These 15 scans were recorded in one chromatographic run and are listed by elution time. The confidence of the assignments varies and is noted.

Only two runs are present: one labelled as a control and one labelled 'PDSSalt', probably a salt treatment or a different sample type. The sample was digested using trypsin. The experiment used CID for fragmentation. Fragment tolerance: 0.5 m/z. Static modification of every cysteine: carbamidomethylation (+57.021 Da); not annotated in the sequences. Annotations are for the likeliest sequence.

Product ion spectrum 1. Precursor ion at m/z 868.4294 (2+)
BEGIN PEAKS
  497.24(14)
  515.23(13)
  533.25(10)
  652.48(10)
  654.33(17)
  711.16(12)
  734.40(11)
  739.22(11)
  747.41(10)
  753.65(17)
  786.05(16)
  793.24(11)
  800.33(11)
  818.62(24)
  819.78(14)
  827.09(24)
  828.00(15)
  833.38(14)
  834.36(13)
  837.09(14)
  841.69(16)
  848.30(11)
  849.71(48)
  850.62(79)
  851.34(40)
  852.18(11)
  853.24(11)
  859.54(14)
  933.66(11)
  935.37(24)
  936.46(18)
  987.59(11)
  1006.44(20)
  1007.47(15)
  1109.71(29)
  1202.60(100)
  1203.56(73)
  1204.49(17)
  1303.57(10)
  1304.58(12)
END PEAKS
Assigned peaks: 515.23 = b6-H2O | 533.25 = b6 | 652.48 = y14++ | 734.40 = y7 | 753.65 = y16++ | 800.33 = b9 | 935.37 = y10 | 936.46 = y10 13C | 1006.44 = y11 | 1007.47 = y11 13C | 1202.60 = y13 | 1203.56 = y13 13C | 1303.57 = y14
Assignment: SAATTTPVAGSGSGSVQEK via the M+1 peak
Est. probability: 0.90

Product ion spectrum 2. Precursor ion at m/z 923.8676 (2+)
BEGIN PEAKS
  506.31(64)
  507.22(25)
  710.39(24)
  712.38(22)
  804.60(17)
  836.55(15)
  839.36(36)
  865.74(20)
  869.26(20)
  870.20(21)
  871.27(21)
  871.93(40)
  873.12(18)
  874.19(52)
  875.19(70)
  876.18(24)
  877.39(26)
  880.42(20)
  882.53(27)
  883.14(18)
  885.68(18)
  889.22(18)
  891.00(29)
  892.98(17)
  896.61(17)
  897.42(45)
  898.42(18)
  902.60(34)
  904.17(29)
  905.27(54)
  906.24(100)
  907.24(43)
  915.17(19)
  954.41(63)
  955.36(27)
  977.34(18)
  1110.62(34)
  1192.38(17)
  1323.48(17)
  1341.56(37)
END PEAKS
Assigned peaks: 506.31 = y4 | 507.22 = y4 13C | 710.39 = y6 | 839.36 = y7 | 915.17 = p-H2O++ | 954.41 = y8 | 955.36 = y8 13C | 1110.62 = y10 | 1323.48 = b12-H2O | 1341.56 = b12
Assignment: MSCDENGVDEGFPYAR
Est. probability: 0.85

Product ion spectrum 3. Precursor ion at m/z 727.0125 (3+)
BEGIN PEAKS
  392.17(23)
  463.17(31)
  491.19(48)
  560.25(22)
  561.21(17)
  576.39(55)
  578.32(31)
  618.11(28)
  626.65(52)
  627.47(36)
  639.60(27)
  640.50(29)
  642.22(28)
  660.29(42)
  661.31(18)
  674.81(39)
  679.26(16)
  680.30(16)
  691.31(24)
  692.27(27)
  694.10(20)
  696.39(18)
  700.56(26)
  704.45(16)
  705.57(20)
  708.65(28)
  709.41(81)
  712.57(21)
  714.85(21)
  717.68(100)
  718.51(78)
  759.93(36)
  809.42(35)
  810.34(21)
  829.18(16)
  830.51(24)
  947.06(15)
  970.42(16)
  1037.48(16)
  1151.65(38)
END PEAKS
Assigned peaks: 639.60 = b13++ or y20+++ | 660.29 = y6 | 661.31 = y6 13C | 674.81 = b14++ | 759.93 = b16++ | 809.42 = b17++ | 830.51 = y8
Assignment: FDVGGKEDGAGEDAGLVDADIK via the M+1 peak
Est. probability: 0.60

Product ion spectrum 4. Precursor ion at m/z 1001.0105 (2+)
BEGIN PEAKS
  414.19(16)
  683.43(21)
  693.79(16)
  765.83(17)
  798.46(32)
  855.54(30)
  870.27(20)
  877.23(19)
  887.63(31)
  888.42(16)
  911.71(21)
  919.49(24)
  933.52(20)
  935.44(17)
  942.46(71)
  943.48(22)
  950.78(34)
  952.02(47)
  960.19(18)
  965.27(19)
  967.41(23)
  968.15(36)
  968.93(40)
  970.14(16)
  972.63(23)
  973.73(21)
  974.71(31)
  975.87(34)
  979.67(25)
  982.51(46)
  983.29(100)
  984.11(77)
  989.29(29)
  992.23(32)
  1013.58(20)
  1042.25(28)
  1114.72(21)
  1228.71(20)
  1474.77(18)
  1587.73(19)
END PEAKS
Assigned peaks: 414.19 = y4 | 683.43 = y7 | 765.83 = y16++ | 798.46 = y8 | 855.54 = y9 | 870.27 = b8-NH3 | 887.63 = b8 | 935.44 = y19-H2O++ | 942.46 = y10 | 943.48 = y10 13C | 992.23 = p-H2O++ | 1013.58 = y11 | 1114.72 = y12 | 1228.71 = y13 | 1474.77 = b15 | 1587.73 = b16
Assignment: LIEDSTNNTASGN[Deamidated]GVLGPIK
Est. probability: 0.98

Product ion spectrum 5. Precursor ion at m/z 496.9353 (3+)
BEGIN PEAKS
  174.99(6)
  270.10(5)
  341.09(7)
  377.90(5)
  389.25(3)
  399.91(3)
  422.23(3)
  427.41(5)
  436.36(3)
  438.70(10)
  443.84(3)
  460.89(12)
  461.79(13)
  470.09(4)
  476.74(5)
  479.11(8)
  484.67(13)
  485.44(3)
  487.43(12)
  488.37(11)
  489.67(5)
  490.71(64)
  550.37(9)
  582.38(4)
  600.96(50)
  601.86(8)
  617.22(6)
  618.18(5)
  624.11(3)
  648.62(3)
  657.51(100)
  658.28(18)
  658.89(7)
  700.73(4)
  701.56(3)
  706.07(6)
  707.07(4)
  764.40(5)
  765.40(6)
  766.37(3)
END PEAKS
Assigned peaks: 174.99 = b2 | 270.10 = b3-H2O | 389.25 = b4 | 436.36 = b8++ | 438.70 = y11+++ | 461.79 = y12-H2O+++ | 476.74 = y8++ | 484.67 = b9++ | 490.71 = p-H2O+++ | 550.37 = y9++ | 600.96 = y10++ | 657.51 = y11++
Assignment: SSLTFVHVPFPEK via the M+1 peak
Est. probability: 0.99

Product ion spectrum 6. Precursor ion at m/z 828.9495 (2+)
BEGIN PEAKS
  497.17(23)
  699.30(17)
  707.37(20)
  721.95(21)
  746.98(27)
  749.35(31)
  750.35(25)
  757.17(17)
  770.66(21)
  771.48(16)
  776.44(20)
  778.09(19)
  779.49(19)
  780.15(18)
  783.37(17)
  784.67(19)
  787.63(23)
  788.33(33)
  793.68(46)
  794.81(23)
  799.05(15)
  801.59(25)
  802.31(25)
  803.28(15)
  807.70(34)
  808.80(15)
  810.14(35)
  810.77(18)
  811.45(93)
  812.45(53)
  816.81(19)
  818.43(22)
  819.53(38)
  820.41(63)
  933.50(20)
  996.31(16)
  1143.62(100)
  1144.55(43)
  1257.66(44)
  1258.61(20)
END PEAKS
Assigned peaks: 497.17 = b6-NH3 | 707.37 = b8-NH3 | 749.35 = y7 | 757.17 = y15++ | 820.41 = y8 | 933.50 = y9 | 1143.62 = y11 | 1144.55 = y11 13C | 1257.66 = y12 | 1258.61 = y12 13C
Assignment: SGALANPLIASEASISR
Est. probability: 0.90

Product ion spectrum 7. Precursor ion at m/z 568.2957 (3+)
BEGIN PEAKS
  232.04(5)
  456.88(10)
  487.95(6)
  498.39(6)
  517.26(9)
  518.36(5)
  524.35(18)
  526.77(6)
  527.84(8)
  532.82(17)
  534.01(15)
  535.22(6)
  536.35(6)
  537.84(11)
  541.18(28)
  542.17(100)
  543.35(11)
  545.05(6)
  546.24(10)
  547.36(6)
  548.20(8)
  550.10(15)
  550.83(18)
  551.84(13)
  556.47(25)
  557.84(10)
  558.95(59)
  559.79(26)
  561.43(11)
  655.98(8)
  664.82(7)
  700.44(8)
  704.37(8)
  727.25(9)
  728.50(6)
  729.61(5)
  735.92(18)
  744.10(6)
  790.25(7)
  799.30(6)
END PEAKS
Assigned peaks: 232.04 = y2 | 456.88 = b9++ | 487.95 = y9++ | 517.26 = y5-NH3 | 728.50 = b7 | 735.92 = b14++ | 744.10 = y14++ | 790.25 = y7 | 799.30 = b8
Assignment: QSSALLQALQQCAAGR via the M+1 peak
Est. probability: 0.90

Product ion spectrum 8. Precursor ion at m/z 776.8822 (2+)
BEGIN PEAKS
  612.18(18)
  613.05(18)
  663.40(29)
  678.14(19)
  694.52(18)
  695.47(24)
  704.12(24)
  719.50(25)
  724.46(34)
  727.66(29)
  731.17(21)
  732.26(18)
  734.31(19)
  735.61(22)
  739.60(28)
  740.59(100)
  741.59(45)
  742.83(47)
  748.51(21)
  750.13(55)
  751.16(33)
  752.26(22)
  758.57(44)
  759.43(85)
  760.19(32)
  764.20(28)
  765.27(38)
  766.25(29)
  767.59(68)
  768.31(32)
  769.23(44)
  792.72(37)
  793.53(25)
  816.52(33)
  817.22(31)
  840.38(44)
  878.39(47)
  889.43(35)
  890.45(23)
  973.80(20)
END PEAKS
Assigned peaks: no ion series assigned
Assignment: no reliable match

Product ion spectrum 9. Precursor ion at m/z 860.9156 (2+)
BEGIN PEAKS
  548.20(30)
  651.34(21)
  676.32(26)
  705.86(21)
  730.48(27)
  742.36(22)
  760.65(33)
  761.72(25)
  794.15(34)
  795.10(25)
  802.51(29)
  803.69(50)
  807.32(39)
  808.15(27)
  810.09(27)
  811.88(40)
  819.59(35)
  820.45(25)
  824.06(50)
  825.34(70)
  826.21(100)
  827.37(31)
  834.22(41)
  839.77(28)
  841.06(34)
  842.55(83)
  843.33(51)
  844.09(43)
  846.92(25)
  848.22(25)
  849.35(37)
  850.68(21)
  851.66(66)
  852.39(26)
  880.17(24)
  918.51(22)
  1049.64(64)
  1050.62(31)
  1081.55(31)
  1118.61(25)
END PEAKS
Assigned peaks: 676.32 = y6 | 760.65 = y12++ | 802.51 = b6 | 851.66 = p-H2O++ | 918.51 = y8 | 1081.55 = y9
Assignment: SLQYFYELDVSNNK via the M+1 peak
Est. probability: 0.45

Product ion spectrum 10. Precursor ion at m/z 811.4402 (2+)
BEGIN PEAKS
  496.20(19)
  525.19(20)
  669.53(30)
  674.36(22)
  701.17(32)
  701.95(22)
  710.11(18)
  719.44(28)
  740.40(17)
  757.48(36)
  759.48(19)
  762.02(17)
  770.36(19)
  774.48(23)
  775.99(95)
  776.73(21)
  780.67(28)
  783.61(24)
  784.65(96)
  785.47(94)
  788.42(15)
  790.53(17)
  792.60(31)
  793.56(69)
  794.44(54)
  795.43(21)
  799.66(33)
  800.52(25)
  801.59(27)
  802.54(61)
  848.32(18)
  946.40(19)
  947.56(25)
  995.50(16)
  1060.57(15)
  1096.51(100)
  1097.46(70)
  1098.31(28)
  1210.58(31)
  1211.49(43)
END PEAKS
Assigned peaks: 496.20 = y4 | 525.19 = b5 | 740.40 = y6 | 1096.51 = y10 | 1097.46 = y10 13C | 1210.58 = y11
Assignment: AILLNPTSAIMYGTR via the M+1 peak
Est. probability: 0.20
Runners-up: AILLN[Deamidated]PTSAIMYGTR (confidence 0.10)
Deamidation and a 13C precursor both add about 1 Da.

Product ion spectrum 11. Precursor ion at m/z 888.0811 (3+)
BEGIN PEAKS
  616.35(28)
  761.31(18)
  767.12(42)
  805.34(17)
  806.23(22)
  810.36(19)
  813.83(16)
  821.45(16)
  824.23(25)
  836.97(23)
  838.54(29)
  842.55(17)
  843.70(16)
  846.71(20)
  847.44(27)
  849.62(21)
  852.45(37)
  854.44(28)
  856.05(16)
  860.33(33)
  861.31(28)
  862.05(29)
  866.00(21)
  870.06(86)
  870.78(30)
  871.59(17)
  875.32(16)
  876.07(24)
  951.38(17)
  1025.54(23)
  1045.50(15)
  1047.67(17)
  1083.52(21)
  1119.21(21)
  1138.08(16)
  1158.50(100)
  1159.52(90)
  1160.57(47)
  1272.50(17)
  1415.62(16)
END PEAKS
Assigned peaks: 761.31 = y7 | 836.97 = b15++ | 860.33 = y8 | 866.00 = y16++ | 951.38 = b17++ | 1138.08 = b21++
Assignment: SSLLNDWDLQEIGSNEVSEGTDPR via the M+1 peak
Est. probability: 0.60

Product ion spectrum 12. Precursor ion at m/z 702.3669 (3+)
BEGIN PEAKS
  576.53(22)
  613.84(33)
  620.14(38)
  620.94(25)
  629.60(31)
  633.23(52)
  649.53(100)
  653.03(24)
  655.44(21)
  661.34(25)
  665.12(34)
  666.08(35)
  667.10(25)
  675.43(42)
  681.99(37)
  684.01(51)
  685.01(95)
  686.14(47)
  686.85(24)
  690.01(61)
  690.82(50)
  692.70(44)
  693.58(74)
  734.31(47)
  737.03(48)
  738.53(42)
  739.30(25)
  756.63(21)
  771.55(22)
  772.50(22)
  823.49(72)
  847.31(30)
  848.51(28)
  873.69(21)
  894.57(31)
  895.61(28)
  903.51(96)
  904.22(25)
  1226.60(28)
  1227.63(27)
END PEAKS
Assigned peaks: 629.60 = b12++ | 633.23 = y7 | 734.31 = y8 | 737.03 = b14++ | 847.31 = y9 | 903.51 = y18++
Assignment: TVVPGFDPLFNAITGLN[Deamidated]GSGK
Est. probability: 0.85

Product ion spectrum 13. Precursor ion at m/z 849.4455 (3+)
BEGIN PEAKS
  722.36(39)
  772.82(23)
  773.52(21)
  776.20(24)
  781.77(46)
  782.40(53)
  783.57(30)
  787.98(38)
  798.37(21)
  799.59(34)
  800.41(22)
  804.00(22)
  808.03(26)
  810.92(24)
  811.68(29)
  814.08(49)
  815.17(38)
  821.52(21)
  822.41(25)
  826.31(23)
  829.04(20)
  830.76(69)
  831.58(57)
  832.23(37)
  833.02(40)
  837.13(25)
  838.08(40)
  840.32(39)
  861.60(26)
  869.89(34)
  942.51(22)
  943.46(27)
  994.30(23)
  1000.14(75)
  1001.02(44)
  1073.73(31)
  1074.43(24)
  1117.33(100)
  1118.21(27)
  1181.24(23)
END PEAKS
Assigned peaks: 722.36 = y12++ | 787.98 = y19+++ | 804.00 = y13++ | 811.68 = y20+++ | 942.51 = y15++ | 1000.14 = y16++ | 1073.73 = y17++ | 1117.33 = y18++ | 1181.24 = y19++
Assignment: LAQSFDYNYGDFIPILRPFLR via the M+1 peak
Est. probability: 0.90

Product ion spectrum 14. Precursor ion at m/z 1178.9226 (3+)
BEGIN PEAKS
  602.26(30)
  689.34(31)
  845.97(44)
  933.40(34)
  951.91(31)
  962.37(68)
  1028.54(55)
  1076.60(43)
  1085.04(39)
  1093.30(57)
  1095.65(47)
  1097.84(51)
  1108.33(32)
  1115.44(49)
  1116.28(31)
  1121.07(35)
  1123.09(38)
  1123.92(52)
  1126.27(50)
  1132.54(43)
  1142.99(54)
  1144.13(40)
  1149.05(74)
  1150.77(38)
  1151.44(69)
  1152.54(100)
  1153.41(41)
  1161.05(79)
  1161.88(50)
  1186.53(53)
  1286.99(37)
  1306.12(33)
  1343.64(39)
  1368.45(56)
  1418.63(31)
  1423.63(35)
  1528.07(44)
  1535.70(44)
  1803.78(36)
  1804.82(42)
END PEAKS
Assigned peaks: 602.26 = y5 | 689.34 = y6 | 951.91 = b17++ | 962.37 = y8 | 1123.09 = b21++ | 1132.54 = y10 | 1286.99 = b25++ | 1343.64 = b26++ | 1423.63 = b27++ | 1803.78 = b16 | 1804.82 = b16 13C
Assignment: FVPAIEGQ[Deamidated]LCTICELAVVGADASGLLCSPTQTR
Est. probability: 0.35
Runners-up: FVPAIEGQLCTICELAVVGADASGLLCSPTQTR via the M+1 peak (confidence 0.25)
Deamidation and a 13C precursor both add about 1 Da.

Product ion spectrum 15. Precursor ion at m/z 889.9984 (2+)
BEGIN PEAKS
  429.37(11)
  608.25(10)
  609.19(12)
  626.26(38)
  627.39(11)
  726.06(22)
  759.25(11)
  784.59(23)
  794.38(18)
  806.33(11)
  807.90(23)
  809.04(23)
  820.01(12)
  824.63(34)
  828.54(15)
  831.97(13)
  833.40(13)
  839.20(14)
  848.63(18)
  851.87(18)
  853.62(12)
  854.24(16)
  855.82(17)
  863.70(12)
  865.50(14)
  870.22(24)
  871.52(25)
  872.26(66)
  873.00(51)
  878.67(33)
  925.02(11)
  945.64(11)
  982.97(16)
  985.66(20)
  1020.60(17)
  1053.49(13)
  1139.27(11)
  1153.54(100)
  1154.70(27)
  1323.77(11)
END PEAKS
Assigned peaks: 608.25 = b6-H2O | 609.19 = b6-NH3 | 626.26 = b6 | 627.39 = b6 13C | 759.25 = y7 | 794.38 = b8 | 872.26 = y8 | 1020.60 = b10 | 1153.54 = y11 | 1154.70 = y11 13C | 1323.77 = y13
Assignment: NLEVGIPALLEDGINVL
Est. probability: 0.90